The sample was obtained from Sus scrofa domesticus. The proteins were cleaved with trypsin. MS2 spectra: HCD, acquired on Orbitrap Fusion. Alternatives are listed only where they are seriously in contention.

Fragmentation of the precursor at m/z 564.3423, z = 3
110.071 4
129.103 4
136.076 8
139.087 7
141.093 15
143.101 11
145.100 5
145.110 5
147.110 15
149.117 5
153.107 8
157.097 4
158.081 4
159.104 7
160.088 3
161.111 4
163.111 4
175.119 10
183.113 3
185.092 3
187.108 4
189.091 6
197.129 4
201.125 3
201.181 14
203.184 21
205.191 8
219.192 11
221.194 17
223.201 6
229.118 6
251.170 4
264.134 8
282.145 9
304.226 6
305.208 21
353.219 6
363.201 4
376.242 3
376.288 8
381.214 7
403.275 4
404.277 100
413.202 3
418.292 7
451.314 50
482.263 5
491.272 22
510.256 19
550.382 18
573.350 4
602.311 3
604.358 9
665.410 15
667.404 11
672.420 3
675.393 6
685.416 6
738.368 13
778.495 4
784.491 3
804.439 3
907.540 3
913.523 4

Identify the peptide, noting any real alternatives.
- [iTRAQ8plex]-VPPSVELDVK[iTRAQ8plex] (0.99)

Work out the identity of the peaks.
404.28 b1 | 451.31 y1 | 510.26 internal-PPSVE | 550.38 y2 | 665.41 y3 | 667.40 b4-H2O | 282.15 internal-PPS | 376.29 a1 | 264.13 internal-PPS-H2O | 381.21 internal-PPSV | 685.42 b4 | 913.52 b6 | 778.50 y4 | 413.20 internal-PSVE | 784.49 b5 | 907.54 y5